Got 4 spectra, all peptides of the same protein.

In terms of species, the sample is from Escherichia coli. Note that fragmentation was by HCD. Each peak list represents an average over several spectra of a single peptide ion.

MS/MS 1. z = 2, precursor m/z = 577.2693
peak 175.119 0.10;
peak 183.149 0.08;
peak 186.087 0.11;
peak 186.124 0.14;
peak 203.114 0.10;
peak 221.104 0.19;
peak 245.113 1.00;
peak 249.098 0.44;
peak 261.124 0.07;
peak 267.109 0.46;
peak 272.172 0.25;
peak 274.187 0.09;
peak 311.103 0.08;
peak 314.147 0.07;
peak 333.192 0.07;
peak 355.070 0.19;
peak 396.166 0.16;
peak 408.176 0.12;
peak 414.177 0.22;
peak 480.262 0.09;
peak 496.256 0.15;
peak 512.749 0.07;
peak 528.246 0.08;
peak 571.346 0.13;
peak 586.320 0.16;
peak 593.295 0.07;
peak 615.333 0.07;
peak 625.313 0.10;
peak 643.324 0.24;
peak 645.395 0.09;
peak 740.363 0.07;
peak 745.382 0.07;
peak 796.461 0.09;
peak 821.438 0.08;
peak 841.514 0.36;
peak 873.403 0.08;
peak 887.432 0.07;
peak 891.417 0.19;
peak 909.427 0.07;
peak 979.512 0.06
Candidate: EHFFGKYPE
Match confidence: very high
Alternative assignments: none found
Explained peaks:
peak 175.119 0.10 unknown;
peak 183.149 0.08 unknown;
peak 186.087 0.11 unknown;
peak 186.124 0.14 internal-GK;
peak 203.114 0.10 unknown;
peak 221.104 0.19 unknown;
peak 245.113 1.00 y2;
peak 249.098 0.44 b2-H2O;
peak 261.124 0.07 internal-YP;
peak 267.109 0.46 b2;
peak 272.172 0.25 unknown;
peak 274.187 0.09 unknown;
peak 311.103 0.08 unknown;
peak 314.147 0.07 unknown;
peak 333.192 0.07 internal-FGK;
peak 355.070 0.19 unknown;
peak 396.166 0.16 b3-H2O;
peak 408.176 0.12 y3;
peak 414.177 0.22 b3;
peak 480.262 0.09 internal-FFGK;
peak 496.256 0.15 internal-FGKY;
peak 512.749 0.07 y8 2+;
peak 528.246 0.08 unknown;
peak 571.346 0.13 unknown;
peak 586.320 0.16 unknown;
peak 593.295 0.07 y5;
peak 615.333 0.07 unknown;
peak 625.313 0.10 unknown;
peak 643.324 0.24 unknown;
peak 645.395 0.09 unknown;
peak 740.363 0.07 y6;
peak 745.382 0.07 unknown;
peak 796.461 0.09 unknown;
peak 821.438 0.08 unknown;
peak 841.514 0.36 unknown;
peak 873.403 0.08 unknown;
peak 887.432 0.07 y7;
peak 891.417 0.19 b7-H2O;
peak 909.427 0.07 b7;
peak 979.512 0.06 unknown

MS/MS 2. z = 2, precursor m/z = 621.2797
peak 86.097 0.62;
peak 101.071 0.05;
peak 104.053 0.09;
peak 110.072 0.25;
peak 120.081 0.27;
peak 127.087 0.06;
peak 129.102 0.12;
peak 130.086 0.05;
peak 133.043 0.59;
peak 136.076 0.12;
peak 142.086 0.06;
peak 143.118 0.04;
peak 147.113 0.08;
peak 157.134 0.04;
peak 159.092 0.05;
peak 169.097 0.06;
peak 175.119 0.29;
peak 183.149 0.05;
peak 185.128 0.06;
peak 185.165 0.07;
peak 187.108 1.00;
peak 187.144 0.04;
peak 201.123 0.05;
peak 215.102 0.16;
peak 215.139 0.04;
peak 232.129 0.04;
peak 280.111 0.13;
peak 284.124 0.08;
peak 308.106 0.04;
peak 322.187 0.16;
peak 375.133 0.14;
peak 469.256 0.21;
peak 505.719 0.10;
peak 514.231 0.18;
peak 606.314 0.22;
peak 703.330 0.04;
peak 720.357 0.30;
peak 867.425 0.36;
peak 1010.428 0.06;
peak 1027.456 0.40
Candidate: DVC[Carbamidomethyl]FNHFFR
Match confidence: very high
Alternative assignments: none found
Explained peaks:
peak 86.097 0.62 unknown;
peak 101.071 0.05 unknown;
peak 104.053 0.09 unknown;
peak 110.072 0.25 immonium H;
peak 120.081 0.27 immonium F;
peak 127.087 0.06 unknown;
peak 129.102 0.12 unknown;
peak 130.086 0.05 unknown;
peak 133.043 0.59 immonium C(cam);
peak 136.076 0.12 unknown;
peak 142.086 0.06 unknown;
peak 143.118 0.04 unknown;
peak 147.113 0.08 unknown;
peak 157.134 0.04 unknown;
peak 159.092 0.05 unknown;
peak 169.097 0.06 unknown;
peak 175.119 0.29 y1;
peak 183.149 0.05 unknown;
peak 185.128 0.06 unknown;
peak 185.165 0.07 unknown;
peak 187.108 1.00 a2;
peak 187.144 0.04 unknown;
peak 201.123 0.05 unknown;
peak 215.102 0.16 b2;
peak 215.139 0.04 unknown;
peak 232.129 0.04 unknown;
peak 280.111 0.13 internal-C[Carbamidomethyl]F-CO;
peak 284.124 0.08 unknown;
peak 308.106 0.04 internal-C[Carbamidomethyl]F;
peak 322.187 0.16 y2;
peak 375.133 0.14 b3;
peak 469.256 0.21 y3;
peak 505.719 0.10 y7-NH3 2+;
peak 514.231 0.18 y7 2+;
peak 606.314 0.22 y4;
peak 703.330 0.04 y5-NH3;
peak 720.357 0.30 y5;
peak 867.425 0.36 y6;
peak 1010.428 0.06 y7-NH3;
peak 1027.456 0.40 y7

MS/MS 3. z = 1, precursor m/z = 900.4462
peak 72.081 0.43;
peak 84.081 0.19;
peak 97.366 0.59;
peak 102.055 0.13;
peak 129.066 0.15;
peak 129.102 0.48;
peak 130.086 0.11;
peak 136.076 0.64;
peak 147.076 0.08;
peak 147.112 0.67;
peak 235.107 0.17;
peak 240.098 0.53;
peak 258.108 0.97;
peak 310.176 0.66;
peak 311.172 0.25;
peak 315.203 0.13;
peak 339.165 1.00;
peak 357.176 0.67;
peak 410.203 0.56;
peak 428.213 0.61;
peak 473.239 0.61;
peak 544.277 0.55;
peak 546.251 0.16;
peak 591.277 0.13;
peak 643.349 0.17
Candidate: EQVAYYK
Match confidence: very high
Alternative assignments: none found
Explained peaks:
peak 72.081 0.43 immonium V;
peak 84.081 0.19 immonium K-NH3;
peak 97.366 0.59 unknown;
peak 102.055 0.13 a1;
peak 129.066 0.15 unknown;
peak 129.102 0.48 y1-H2O;
peak 130.086 0.11 unknown;
peak 136.076 0.64 immonium Y;
peak 147.076 0.08 unknown;
peak 147.112 0.67 y1;
peak 235.107 0.17 internal-AY;
peak 240.098 0.53 unknown;
peak 258.108 0.97 b2;
peak 310.176 0.66 y2;
peak 311.172 0.25 unknown;
peak 315.203 0.13 unknown;
peak 339.165 1.00 unknown;
peak 357.176 0.67 b3;
peak 410.203 0.56 b4-H2O;
peak 428.213 0.61 b4;
peak 473.239 0.61 y3;
peak 544.277 0.55 y4;
peak 546.251 0.16 unknown;
peak 591.277 0.13 b5;
peak 643.349 0.17 y5

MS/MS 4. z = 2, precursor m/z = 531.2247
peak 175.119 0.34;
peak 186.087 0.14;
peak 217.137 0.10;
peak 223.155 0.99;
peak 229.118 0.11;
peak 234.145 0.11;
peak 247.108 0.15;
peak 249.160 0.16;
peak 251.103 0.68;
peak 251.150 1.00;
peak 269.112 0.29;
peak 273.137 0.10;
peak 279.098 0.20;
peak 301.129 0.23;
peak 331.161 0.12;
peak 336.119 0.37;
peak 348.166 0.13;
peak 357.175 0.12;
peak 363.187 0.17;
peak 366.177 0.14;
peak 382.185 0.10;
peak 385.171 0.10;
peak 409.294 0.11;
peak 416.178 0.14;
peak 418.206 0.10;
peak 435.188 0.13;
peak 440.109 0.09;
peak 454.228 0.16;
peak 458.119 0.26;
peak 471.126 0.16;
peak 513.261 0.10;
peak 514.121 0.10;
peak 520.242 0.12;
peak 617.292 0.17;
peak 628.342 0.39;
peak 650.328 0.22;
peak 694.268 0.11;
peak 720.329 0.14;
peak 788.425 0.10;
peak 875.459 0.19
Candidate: DYGVGSDVYS
Match confidence: very high
Alternative assignments: none found
Explained peaks:
peak 175.119 0.34 unknown;
peak 186.087 0.14 unknown;
peak 217.137 0.10 unknown;
peak 223.155 0.99 unknown;
peak 229.118 0.11 unknown;
peak 234.145 0.11 unknown;
peak 247.108 0.15 unknown;
peak 249.160 0.16 unknown;
peak 251.103 0.68 a2;
peak 251.150 1.00 unknown;
peak 269.112 0.29 y2;
peak 273.137 0.10 unknown;
peak 279.098 0.20 b2;
peak 301.129 0.23 unknown;
peak 331.161 0.12 unknown;
peak 336.119 0.37 b3;
peak 348.166 0.13 unknown;
peak 357.175 0.12 unknown;
peak 363.187 0.17 unknown;
peak 366.177 0.14 unknown;
peak 382.185 0.10 unknown;
peak 385.171 0.10 unknown;
peak 409.294 0.11 unknown;
peak 416.178 0.14 unknown;
peak 418.206 0.10 unknown;
peak 435.188 0.13 b4;
peak 440.109 0.09 unknown;
peak 454.228 0.16 unknown;
peak 458.119 0.26 unknown;
peak 471.126 0.16 unknown;
peak 513.261 0.10 unknown;
peak 514.121 0.10 unknown;
peak 520.242 0.12 unknown;
peak 617.292 0.17 unknown;
peak 628.342 0.39 unknown;
peak 650.328 0.22 unknown;
peak 694.268 0.11 b7;
peak 720.329 0.14 unknown;
peak 788.425 0.10 unknown;
peak 875.459 0.19 unknown

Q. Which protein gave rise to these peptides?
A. Pyruvate dehydrogenase E1 component (aceE, P0AFG8).

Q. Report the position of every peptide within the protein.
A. DVCFNHFFR (119-127), EHFFGKYPE (336-344), EQVAYYK (552-558), DYGVGSDVYS (749-758).

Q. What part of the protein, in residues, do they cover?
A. 4% of the sequence (35 out of 887 residues).